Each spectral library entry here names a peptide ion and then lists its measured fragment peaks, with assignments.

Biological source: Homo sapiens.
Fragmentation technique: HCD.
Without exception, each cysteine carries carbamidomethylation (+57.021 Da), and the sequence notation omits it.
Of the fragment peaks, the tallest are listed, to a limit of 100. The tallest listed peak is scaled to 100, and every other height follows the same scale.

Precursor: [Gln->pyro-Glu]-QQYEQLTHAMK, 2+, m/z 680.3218
-----
mass_to_charge=110.072 I=4 annotation=imm(H)
mass_to_charge=110.354 I=3
mass_to_charge=113.405 I=3
mass_to_charge=129.066 I=10
mass_to_charge=129.103 I=12 annotation=y_1-H2O
mass_to_charge=130.087 I=7 annotation=y_1-NH3
mass_to_charge=133.581 I=3
mass_to_charge=136.076 I=100 annotation=imm(Y)
mass_to_charge=147.113 I=31 annotation=y_1
mass_to_charge=160.444 I=4
mass_to_charge=176.611 I=4
mass_to_charge=209.104 I=7 annotation=internal HA
mass_to_charge=212.104 I=6 annotation=a_2
mass_to_charge=225.043 I=8
mass_to_charge=240.098 I=48 annotation=b_2
mass_to_charge=244.319 I=5
mass_to_charge=256.347 I=5
mass_to_charge=265.120 I=6 annotation=internal YE-CO
mass_to_charge=265.848 I=5
mass_to_charge=266.145 I=5
mass_to_charge=278.152 I=9 annotation=y_2
mass_to_charge=293.114 I=33 annotation=internal YE
mass_to_charge=349.191 I=24 annotation=y_3
mass_to_charge=375.165 I=10 annotation=a_3
mass_to_charge=403.161 I=48 annotation=b_3
mass_to_charge=421.175 I=8 annotation=internal QYE
mass_to_charge=477.082 I=7
mass_to_charge=486.252 I=27 annotation=y_4
mass_to_charge=532.205 I=26 annotation=b_4
mass_to_charge=534.264 I=8
mass_to_charge=543.268 I=6
mass_to_charge=560.777 I=8 annotation=y_9++
mass_to_charge=587.297 I=37 annotation=y_5
mass_to_charge=671.312 I=11 annotation=precursor-H2O++
mass_to_charge=671.811 I=11 annotation=precursor-NH3++
mass_to_charge=700.380 I=38 annotation=y_6
mass_to_charge=811.415 I=29 annotation=y_7-NH3
mass_to_charge=828.439 I=29 annotation=y_7
mass_to_charge=829.461 I=7
mass_to_charge=924.650 I=7
mass_to_charge=929.204 I=7
mass_to_charge=939.476 I=10 annotation=y_8-H2O
mass_to_charge=957.484 I=42 annotation=y_8
mass_to_charge=1120.531 I=11
mass_to_charge=1174.587 I=8
-----
Confidence: 0.99

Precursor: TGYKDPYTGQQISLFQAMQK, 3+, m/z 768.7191
-----
mass_to_charge=159.075 I=12 annotation=b_2
mass_to_charge=159.090 I=6
mass_to_charge=166.942 I=4
mass_to_charge=171.112 I=7
mass_to_charge=173.128 I=58 annotation=internal IS-CO
mass_to_charge=176.101 I=6
mass_to_charge=181.137 I=9
mass_to_charge=186.086 I=12 annotation=internal GQ
mass_to_charge=201.122 I=27 annotation=internal IS
mass_to_charge=207.112 I=6
mass_to_charge=219.148 I=6
mass_to_charge=226.118 I=7
mass_to_charge=233.127 I=6
mass_to_charge=234.143 I=25
mass_to_charge=235.143 I=25
mass_to_charge=239.324 I=5
mass_to_charge=242.148 I=5 annotation=internal QI
mass_to_charge=251.102 I=8
mass_to_charge=257.122 I=8 annotation=internal QQ
mass_to_charge=258.144 I=7 annotation=y_2-NH3
mass_to_charge=263.138 I=7
mass_to_charge=273.117 I=5
mass_to_charge=275.169 I=9 annotation=y_2
mass_to_charge=276.133 I=9 annotation=internal FQ
mass_to_charge=279.094 I=8
mass_to_charge=287.136 I=7 annotation=internal TGQ
mass_to_charge=299.637 I=5
mass_to_charge=311.172 I=5
mass_to_charge=314.147 I=6 annotation=internal GQQ
mass_to_charge=316.114 I=5
mass_to_charge=358.160 I=10
mass_to_charge=362.167 I=5 annotation=internal PYT
mass_to_charge=394.123 I=6
mass_to_charge=406.210 I=6 annotation=y_3
mass_to_charge=450.231 I=6 annotation=b_4
mass_to_charge=462.052 I=6
mass_to_charge=464.215 I=7 annotation=internal GYKD
mass_to_charge=477.248 I=22 annotation=y_4
mass_to_charge=481.146 I=5
mass_to_charge=492.226 I=6 annotation=b_9++
mass_to_charge=500.738 I=8
mass_to_charge=556.256 I=6 annotation=b_10++
mass_to_charge=564.772 I=6
mass_to_charge=565.262 I=29 annotation=b_5
mass_to_charge=595.246 I=6
mass_to_charge=605.303 I=11 annotation=y_5
mass_to_charge=611.777 I=5 annotation=b_11-NH3++
mass_to_charge=620.284 I=7 annotation=b_11++
mass_to_charge=620.788 I=10 annotation=b_11++ isotope
mass_to_charge=661.312 I=6
mass_to_charge=675.308 I=6 annotation=internal PYTGQQ
mass_to_charge=676.827 I=9 annotation=b_12++
mass_to_charge=711.330 I=5 annotation=b_13-H2O++
mass_to_charge=734.042 I=8
mass_to_charge=744.373 I=51
mass_to_charge=752.371 I=43 annotation=y_6
mass_to_charge=759.885 I=9
mass_to_charge=825.376 I=34 annotation=b_7
mass_to_charge=863.501 I=9
mass_to_charge=865.446 I=11 annotation=y_7
mass_to_charge=872.430 I=20
mass_to_charge=908.414 I=9 annotation=b_8-H2O
mass_to_charge=915.545 I=9
mass_to_charge=926.428 I=23 annotation=b_8
mass_to_charge=935.486 I=7
mass_to_charge=943.471 I=36
mass_to_charge=952.487 I=100 annotation=y_8
mass_to_charge=953.478 I=27
mass_to_charge=983.430 I=7 annotation=b_9
mass_to_charge=1007.546 I=8
mass_to_charge=1010.574 I=9
mass_to_charge=1014.510 I=6
mass_to_charge=1020.576 I=7
mass_to_charge=1056.548 I=7
mass_to_charge=1063.579 I=8
mass_to_charge=1064.572 I=20
mass_to_charge=1065.577 I=37 annotation=y_9
mass_to_charge=1066.567 I=7
mass_to_charge=1111.499 I=29 annotation=b_10
mass_to_charge=1142.239 I=6
mass_to_charge=1239.571 I=19 annotation=b_11
mass_to_charge=1336.687 I=28
mass_to_charge=2065.235 I=6
-----
Confidence: 0.99

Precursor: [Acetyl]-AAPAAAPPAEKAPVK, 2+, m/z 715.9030
-----
mass_to_charge=101.071 I=4
mass_to_charge=102.055 I=3 annotation=imm(E)
mass_to_charge=129.102 I=7 annotation=y_1-H2O
mass_to_charge=130.086 I=4 annotation=y_1-NH3
mass_to_charge=136.075 I=8
mass_to_charge=141.102 I=12 annotation=internal AP-CO
mass_to_charge=143.081 I=1 annotation=internal AA
mass_to_charge=147.112 I=9 annotation=y_1
mass_to_charge=169.097 I=23 annotation=internal AP
mass_to_charge=169.133 I=1 annotation=internal PV-CO
mass_to_charge=175.118 I=5
mass_to_charge=185.091 I=4 annotation=b_2
mass_to_charge=197.128 I=1 annotation=internal PV
mass_to_charge=201.123 I=1
mass_to_charge=202.082 I=3
mass_to_charge=205.081 I=2
mass_to_charge=212.139 I=2
mass_to_charge=215.139 I=1
mass_to_charge=217.081 I=1
mass_to_charge=226.081 I=1
mass_to_charge=228.134 I=1
mass_to_charge=229.118 I=3
mass_to_charge=240.133 I=61 annotation=internal APA
mass_to_charge=243.108 I=3
mass_to_charge=244.092 I=3
mass_to_charge=245.076 I=1
mass_to_charge=260.196 I=1
mass_to_charge=282.144 I=23 annotation=b_3
mass_to_charge=283.140 I=1
mass_to_charge=283.175 I=16
mass_to_charge=311.170 I=58 annotation=internal APAA
mass_to_charge=325.185 I=3 annotation=a_4
mass_to_charge=343.233 I=8 annotation=y_3
mass_to_charge=353.181 I=52 annotation=b_4
mass_to_charge=354.212 I=1
mass_to_charge=365.185 I=2
mass_to_charge=382.207 I=8
mass_to_charge=395.192 I=2 annotation=internal PPAE
mass_to_charge=396.224 I=3 annotation=a_5
mass_to_charge=408.222 I=2 annotation=internal PAAAP
mass_to_charge=414.269 I=4 annotation=y_4
mass_to_charge=424.218 I=57 annotation=b_5
mass_to_charge=459.772 I=3 annotation=y_9-H2O++
mass_to_charge=466.229 I=2
mass_to_charge=468.778 I=24 annotation=y_9++
mass_to_charge=479.260 I=1
mass_to_charge=495.255 I=8 annotation=b_6
mass_to_charge=497.271 I=2 annotation=internal PAEKA
mass_to_charge=504.297 I=1 annotation=y_10++
mass_to_charge=523.286 I=8 annotation=internal PPAEK
mass_to_charge=539.813 I=2 annotation=y_11++
mass_to_charge=540.316 I=2 annotation=y_11++ isotope
mass_to_charge=542.365 I=5 annotation=y_5
mass_to_charge=576.311 I=5
mass_to_charge=594.322 I=9 annotation=internal PPAEKA
mass_to_charge=623.860 I=29 annotation=y_13++
mass_to_charge=652.311 I=9
mass_to_charge=659.376 I=4 annotation=y_14++
mass_to_charge=665.361 I=4
mass_to_charge=699.332 I=1
mass_to_charge=790.446 I=3
mass_to_charge=808.452 I=1
mass_to_charge=839.495 I=9 annotation=y_8
mass_to_charge=918.540 I=4 annotation=y_9-H2O
mass_to_charge=927.440 I=2
mass_to_charge=936.548 I=100 annotation=y_9
mass_to_charge=945.453 I=1
mass_to_charge=1007.585 I=21 annotation=y_10
mass_to_charge=1048.472 I=6
mass_to_charge=1078.623 I=11 annotation=y_11
mass_to_charge=1129.505 I=4
mass_to_charge=1149.660 I=6 annotation=y_12
mass_to_charge=1246.711 I=5 annotation=y_13
-----
Confidence: 0.99